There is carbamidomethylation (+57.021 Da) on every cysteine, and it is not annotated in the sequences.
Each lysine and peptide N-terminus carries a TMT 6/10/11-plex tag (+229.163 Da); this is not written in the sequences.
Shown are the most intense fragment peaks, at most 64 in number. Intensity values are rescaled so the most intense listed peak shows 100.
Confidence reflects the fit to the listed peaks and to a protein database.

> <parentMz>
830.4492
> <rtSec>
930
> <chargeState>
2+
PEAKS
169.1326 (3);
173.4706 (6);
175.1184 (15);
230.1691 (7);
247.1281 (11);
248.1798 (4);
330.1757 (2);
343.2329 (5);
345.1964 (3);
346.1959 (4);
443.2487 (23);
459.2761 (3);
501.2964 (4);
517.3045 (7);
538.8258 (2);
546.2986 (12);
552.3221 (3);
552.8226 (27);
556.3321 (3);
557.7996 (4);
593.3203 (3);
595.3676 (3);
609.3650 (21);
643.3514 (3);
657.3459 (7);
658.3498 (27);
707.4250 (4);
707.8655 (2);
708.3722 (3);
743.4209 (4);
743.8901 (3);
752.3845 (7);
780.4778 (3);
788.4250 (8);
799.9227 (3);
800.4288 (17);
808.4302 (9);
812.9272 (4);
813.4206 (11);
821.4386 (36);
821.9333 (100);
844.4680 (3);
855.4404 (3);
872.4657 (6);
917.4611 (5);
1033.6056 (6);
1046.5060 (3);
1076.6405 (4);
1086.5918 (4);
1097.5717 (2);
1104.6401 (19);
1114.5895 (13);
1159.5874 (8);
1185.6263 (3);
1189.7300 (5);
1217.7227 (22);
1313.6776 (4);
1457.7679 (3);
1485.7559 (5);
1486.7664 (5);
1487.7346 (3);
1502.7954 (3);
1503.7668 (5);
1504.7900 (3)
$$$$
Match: DRLEEIEAQTAR
Confidence: 99%
Theoretical neutral mass: 1658.8791 Da | Share of listed intensity explained: 54% | Bonds covered: 10 of 11 | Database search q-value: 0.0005 | Source protein: Translocation protein (Sec66)-like protein (CTHT_0009430, G0S0B5)
What each peak is:
y1: 175.1184
intact tag: 230.1691
y3-NH3: 330.1757
b1: 345.1964
b2: 501.2964
y5: 546.2986
b7^2: 557.7996
b8^2: 593.3203
b9^2: 657.3459
y11^2: 658.3498
b10^2: 707.8655
b10^2 iso1: 708.3722
b4: 743.4209
y7: 788.4250
parent-H2O^2: 821.4386
parent-NH3^2: 821.9333
a5: 844.4680
b5-NH3: 855.4404
b5: 872.4657
y8: 917.4611
y9: 1046.5060
a7: 1086.5918
b7-NH3: 1097.5717
b7: 1114.5895
y10: 1159.5874
b8: 1185.6263
b9: 1313.6776
a11: 1457.7679
b11: 1485.7559
b11 iso1: 1486.7664

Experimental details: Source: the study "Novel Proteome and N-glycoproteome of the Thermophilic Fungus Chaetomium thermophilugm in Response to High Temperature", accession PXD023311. Sample origin: Thermochaetoides thermophila. Sample conditions: strain: CGMCC 3.17990; material: mycelium; medium: CCM medium; time: 3 days growth; temperature: 30, 50 and 55 °C mixed in one TMT set; fraction: 2. The peptides come from proteins digested with trypsin. Spectra from Q Exactive Plus, fragmentation method HCD.